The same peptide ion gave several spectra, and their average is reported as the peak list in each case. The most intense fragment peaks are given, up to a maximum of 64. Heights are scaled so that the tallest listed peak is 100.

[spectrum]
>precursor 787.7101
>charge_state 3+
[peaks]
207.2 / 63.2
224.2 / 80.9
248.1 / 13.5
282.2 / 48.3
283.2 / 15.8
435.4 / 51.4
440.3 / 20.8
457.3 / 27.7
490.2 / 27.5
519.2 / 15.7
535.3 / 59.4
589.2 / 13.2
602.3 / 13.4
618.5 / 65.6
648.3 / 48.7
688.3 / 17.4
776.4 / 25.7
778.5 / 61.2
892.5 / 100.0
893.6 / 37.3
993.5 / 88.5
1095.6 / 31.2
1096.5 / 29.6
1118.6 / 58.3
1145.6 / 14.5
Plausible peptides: {"YAGQDIVSN(deam)ASC(cam)TTNC(cam)LAPL(+6)AK": "low", "YAGQDIVSNASC(cam)TTN(deam)C(cam)LAPL(+6)AK": "very low"}
Same sequence; the site is what is uncertain.
Annotation (best match):
a_2 207.2
b_5 535.3
y_6 618.5
b_6 648.3
y_7 778.5
y_8 892.5
y_8 isotope 893.6
y_9 993.5

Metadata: This sample is of Escherichia coli origin. Frag. method: HCD. The fragment scans are low resolution (about ±0.5 m/z).